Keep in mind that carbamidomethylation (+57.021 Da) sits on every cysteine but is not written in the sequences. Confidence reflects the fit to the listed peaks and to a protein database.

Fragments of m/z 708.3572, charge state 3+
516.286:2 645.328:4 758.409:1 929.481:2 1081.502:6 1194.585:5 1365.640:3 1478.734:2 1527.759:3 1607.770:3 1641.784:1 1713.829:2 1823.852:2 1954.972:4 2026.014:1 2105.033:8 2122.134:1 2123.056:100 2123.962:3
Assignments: y5 (516.286), y6 (645.328), y7 (758.409), y9 (929.481), y14 (1527.759), y16 (1713.829), y18 (1954.972), y19 (2026.014), b10 (1081.502), b11 (1194.585), b13 (1365.640), b14 (1478.734), b15 (1607.770), y17-18 (1823.852), precursor (2123.056)
Proposed peptides:
1) PALQADSHFNLGNLEAAQAR - highly likely, 90%
Modifications: none
Chemical formula: C91H143N29O30
Monoisotopic mass: 2122.0556 Da
Intensity explained: 91%
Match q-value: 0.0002
Stretches of unproven order: L3-Q4, A5-D6, S7-N10, G12-N13, A16-R20

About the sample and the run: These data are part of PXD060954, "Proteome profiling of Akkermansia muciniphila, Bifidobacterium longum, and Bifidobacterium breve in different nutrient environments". Organism of origin: Akkermansia muciniphila ATCC BAA-835. Digested with trypsin. Instrument used: timsTOF Pro.